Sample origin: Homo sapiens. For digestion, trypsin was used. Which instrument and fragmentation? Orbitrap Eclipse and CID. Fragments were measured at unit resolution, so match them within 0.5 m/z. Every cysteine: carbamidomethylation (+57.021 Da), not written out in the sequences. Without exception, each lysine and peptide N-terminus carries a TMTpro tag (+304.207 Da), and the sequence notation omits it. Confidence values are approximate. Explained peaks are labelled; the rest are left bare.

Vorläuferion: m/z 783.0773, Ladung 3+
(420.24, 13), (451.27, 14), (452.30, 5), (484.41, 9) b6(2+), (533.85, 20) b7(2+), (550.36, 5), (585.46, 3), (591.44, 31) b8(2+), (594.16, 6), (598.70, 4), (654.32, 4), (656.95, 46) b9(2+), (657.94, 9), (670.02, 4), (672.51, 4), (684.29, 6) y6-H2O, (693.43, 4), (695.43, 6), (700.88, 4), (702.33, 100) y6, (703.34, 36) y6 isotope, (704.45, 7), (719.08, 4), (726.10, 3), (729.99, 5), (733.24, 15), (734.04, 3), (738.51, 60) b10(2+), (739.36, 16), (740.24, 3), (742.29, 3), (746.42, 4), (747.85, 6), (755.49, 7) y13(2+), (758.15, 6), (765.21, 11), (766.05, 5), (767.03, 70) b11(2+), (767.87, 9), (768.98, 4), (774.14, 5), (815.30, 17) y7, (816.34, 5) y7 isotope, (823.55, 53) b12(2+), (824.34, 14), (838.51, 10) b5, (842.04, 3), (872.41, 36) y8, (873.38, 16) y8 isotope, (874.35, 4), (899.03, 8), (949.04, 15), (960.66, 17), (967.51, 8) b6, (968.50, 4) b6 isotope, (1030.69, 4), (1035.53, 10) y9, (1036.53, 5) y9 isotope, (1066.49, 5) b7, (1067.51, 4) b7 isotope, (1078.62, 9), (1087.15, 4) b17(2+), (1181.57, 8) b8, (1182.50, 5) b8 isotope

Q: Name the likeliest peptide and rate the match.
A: IGTYVEVDMYGLPTDTIR
Certainty: 99%

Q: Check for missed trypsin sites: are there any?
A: None.

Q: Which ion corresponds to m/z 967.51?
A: The ion b6 gives the peak at m/z 967.51; it corresponds to the first 6 residues (IGTYVE), charge 1+.

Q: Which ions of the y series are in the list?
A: y6, y7, y8, y9 and y13.